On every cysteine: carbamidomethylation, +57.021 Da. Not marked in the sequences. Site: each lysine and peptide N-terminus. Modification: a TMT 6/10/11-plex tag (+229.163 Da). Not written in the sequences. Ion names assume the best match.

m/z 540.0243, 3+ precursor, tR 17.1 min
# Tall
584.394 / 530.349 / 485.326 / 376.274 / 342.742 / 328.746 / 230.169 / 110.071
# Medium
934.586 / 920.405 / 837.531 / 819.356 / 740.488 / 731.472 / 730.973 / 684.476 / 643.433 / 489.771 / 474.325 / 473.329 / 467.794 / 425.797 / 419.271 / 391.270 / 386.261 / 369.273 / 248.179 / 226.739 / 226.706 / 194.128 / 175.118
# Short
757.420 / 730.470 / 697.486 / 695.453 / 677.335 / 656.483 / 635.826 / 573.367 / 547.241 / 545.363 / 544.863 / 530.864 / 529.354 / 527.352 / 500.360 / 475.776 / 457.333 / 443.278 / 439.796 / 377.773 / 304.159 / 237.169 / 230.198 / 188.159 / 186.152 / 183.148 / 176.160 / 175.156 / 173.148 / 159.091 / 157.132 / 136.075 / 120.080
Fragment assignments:
whole tag 230.169
y_2++ 237.169
b_2++ 342.742
y_1 376.274
b_3++ 391.270
y_6++ 419.271
b_4++ 439.796
y_7++ 467.794
y_2 473.329
y_3 530.349
b_6++ 544.863
b_6++ isotope 545.363
b_7++ 573.367
y_4 643.433
a_2 656.483
b_2 684.476
y_5 740.488
y_6 837.531
y_7 934.586
First choice: PKPPPIGPK
Certainty: high
Monoisotopic mass: 1617.0586 Da; Mass error: -4.7 ppm; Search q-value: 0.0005; Order taken from the database: P1-K2

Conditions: The sample was obtained from Arabidopsis thaliana. Conditions of this sample: material: whole seedlings. Proteolysis was carried out with trypsin. Mass spectrometer Q Exactive, fragmentation HCD.